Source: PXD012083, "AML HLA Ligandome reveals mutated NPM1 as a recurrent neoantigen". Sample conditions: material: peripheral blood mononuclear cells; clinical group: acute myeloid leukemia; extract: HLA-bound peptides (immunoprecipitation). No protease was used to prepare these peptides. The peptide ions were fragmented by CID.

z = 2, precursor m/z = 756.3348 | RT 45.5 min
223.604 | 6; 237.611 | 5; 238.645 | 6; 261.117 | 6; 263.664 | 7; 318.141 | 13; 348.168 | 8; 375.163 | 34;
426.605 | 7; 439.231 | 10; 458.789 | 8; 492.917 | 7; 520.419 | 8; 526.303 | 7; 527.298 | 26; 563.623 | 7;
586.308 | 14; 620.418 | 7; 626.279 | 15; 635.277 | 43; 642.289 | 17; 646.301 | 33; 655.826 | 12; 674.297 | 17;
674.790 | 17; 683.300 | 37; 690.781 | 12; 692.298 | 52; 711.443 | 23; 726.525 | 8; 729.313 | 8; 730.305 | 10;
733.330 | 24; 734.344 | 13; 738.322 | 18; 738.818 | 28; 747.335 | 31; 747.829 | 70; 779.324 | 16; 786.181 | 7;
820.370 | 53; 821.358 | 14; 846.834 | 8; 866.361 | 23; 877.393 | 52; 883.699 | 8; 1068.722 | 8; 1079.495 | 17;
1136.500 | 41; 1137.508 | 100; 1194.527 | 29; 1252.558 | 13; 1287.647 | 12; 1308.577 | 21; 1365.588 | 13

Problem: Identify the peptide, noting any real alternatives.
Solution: GGNFGGRSSGPYGGGGQ (0.99)

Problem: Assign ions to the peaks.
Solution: y3 at 261.117, y4 at 318.141, y5 at 375.163, b14(2+) at 626.279, y7 at 635.277, y14(2+) at 642.289, b7 at 646.301, b16-H2O(2+) at 674.297, b16-NH3(2+) at 674.790, b16(2+) at 683.300, y8 at 692.298, b8 at 733.330, prec-H2O(2+) at 747.335, prec-NH3(2+) at 747.829, y9 at 779.324, b9 at 820.370, y10 at 866.361, b10 at 877.393, y12 at 1079.495, y13 at 1136.500, b12 at 1137.508, b13 at 1194.527, b15 at 1308.577, b16 at 1365.588